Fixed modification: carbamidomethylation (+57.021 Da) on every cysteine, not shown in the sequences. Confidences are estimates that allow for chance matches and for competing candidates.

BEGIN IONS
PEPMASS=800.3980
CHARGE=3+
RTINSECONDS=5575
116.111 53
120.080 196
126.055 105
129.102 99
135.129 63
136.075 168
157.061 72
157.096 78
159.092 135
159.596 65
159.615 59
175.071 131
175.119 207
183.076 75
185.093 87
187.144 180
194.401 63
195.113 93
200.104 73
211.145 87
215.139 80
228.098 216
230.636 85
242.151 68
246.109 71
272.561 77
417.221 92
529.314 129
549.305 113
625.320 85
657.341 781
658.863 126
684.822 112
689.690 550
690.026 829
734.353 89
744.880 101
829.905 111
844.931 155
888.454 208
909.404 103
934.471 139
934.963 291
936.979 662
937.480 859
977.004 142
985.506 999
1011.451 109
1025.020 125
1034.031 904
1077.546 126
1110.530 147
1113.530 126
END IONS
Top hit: SSASPPPSSLGDLSELIWDRER - 99%
Modifications: none
Elemental formula: C103H163N29O37
Theoretical neutral mass: 2398.1765 Da
Error: -1.8 ppm
Explained intensity: 51%
Bonds covered: 11 of 21
Protein: ATP-dependent RNA helicase (TGME49_205540, S8GDR3)
Measured neutral mass: 2398.172 Da
Residues the ladder does not order: S9-L10, G11-D12, L13-D19, R20-E21
What each peak is:
- 157.061: b2-H2O
- 157.096: internal SP-CO
- 159.092: W immonium
- 175.071: b2
- 175.119: y1
- 185.093: internal SP
- 195.113: internal PP
- 228.098: b3-H2O
- 230.636: y3^2
- 246.109: b3
- 658.863: y10^2
- 744.880: y12^2
- 844.931: y14^2
- 888.454: y15^2
- 936.979: y16^2
- 937.480: y16^2+i
- 977.004: y17-NH3^2
- 985.506: y17^2
- 1025.020: y18-H2O^2
- 1034.031: y18^2
- 1077.546: y19^2

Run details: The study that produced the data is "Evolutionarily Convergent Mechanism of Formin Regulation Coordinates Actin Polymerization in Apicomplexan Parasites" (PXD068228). Material from Toxoplasma gondii ME49 was analysed. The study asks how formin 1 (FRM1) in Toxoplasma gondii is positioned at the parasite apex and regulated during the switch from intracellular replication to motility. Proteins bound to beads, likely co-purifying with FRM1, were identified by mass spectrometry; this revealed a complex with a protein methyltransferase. Recorded for this sample: strain: ME49; extract: in-gel tryptic digest. The protein sample was treated with trypsin for digestion. Acquisition was done on Orbitrap Eclipse.